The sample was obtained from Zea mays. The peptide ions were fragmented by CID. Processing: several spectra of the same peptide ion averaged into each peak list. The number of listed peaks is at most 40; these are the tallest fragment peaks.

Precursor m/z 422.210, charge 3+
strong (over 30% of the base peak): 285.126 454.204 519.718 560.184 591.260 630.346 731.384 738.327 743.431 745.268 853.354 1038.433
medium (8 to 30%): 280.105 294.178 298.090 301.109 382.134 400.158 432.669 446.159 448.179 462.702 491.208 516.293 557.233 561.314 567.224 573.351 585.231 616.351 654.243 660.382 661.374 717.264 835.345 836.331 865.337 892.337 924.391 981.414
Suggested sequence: LIGGADFHC(+57.02)FK
ID confidence: very strong, 99%
Monoisotopic mass: 1263.6070 Da
Explained intensity: 58%
Residues the ladder does not order: F10-K11
Marked peaks:
ion	m/z
y2	294.178
y3	454.204
y4	591.260
y5	738.327
y6	853.354
y7	924.391
y7 2+	462.702
y8	981.414
y8 2+	491.208
y9	1038.433
y9 2+	519.718
y6-H2O	835.345
y6-NH3	836.331
int. FH	285.126
int. HC(+57.02)	298.090
int. GGAD	301.109
int. DFH	400.158
int. DFHC(+57.02)	560.184